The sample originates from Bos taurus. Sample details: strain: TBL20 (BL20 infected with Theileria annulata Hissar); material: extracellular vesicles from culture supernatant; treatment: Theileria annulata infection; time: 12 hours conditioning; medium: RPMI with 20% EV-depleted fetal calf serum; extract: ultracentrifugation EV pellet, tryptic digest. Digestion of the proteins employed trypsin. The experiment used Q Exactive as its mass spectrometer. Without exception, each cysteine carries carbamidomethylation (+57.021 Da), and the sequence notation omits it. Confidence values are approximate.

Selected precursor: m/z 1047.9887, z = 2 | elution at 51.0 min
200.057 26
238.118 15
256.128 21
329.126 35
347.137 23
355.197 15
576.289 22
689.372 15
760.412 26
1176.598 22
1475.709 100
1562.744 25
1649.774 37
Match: VSCVSSPSDESTVALGCLAR (strong)
Chemical formula: C84H143N25O33S2; Calculated mass: 2093.9722 Da; Share of listed intensity explained: 80%; Bonds covered: 8 of 19; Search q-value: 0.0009; Precursor neutral mass: 2093.963 Da; Peptide ends: one end was not made by the enzyme; Residues the ladder does not order: V1-C3, P7-D9, E10-V13, G16-R20
Identified fragments:
200.057 26 ?
238.118 15 ?
256.128 21 ?
329.126 35 b3-H2O
347.137 23 b3
355.197 15 ?
576.289 22 y5
689.372 15 y6
760.412 26 y7
1176.598 22 y11
1475.709 100 y14
1562.744 25 y15
1649.774 37 y16